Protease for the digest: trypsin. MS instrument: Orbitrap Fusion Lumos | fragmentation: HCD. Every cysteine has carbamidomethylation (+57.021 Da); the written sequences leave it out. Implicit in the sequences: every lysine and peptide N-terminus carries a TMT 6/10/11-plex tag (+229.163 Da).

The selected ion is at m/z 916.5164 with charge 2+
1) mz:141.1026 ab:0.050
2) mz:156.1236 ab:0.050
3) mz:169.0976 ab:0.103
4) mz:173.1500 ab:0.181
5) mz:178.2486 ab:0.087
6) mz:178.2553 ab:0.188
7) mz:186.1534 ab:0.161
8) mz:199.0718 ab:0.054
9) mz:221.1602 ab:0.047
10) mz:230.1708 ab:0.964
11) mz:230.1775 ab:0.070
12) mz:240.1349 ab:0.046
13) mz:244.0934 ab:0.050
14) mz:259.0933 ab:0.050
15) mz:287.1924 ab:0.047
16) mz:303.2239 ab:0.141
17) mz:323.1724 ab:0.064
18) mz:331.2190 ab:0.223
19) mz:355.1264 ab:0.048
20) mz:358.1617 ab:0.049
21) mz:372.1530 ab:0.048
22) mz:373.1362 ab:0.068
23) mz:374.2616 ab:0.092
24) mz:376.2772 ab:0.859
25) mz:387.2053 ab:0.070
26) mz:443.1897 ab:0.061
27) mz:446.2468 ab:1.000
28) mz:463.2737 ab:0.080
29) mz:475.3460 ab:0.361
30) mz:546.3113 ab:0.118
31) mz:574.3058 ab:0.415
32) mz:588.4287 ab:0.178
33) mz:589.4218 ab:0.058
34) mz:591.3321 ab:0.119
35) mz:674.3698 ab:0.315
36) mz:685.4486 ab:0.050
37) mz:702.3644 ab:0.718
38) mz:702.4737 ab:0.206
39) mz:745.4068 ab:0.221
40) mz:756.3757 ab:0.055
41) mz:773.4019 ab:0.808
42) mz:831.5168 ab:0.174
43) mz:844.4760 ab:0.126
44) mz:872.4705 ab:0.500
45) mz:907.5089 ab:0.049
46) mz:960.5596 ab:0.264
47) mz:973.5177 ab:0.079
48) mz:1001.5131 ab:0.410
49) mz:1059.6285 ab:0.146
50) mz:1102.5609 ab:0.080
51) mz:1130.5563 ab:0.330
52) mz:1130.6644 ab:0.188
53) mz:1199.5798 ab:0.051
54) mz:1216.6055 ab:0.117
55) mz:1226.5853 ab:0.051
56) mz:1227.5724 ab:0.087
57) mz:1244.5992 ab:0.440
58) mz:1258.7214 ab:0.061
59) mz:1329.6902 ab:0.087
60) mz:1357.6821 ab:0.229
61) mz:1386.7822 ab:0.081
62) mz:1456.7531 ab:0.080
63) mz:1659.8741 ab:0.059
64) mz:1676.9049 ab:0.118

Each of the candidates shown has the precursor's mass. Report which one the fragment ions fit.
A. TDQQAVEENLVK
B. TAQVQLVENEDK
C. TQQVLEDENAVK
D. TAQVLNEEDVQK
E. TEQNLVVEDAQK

Candidate A. In terms of matched b and y ions, the counts are 21 for A, 3 for B, 5 for C, 3 for D and 5 for E.

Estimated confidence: confident
Ions assigned:
230.1708 cleaved tag
244.0934 internal-DQ
259.0933 internal-EE
303.2239 a1
331.2190 b1
355.1264 internal-EEN-H2O
358.1617 internal-VEE
372.1530 internal-DQQ
373.1362 internal-EEN
376.2772 y1
443.1897 internal-DQQA
446.2468 b2
475.3460 y2
546.3113 a3
574.3058 b3
588.4287 y3
674.3698 a4
685.4486 y4-NH3
702.3644 b4
702.4737 y4
745.4068 a5
756.3757 b5-NH3
773.4019 b5
831.5168 y5
844.4760 a6
872.4705 b6
907.5089 precursor-H2O²⁺
960.5596 y6
973.5177 a7
1001.5131 b7
1059.6285 y7
1102.5609 a8
1130.5563 b8
1130.6644 y8
1216.6055 a9
1226.5853 b9-H2O
1227.5724 b9-NH3
1244.5992 b9
1258.7214 y9
1329.6902 a10
1357.6821 b10
1386.7822 y10
1456.7531 b11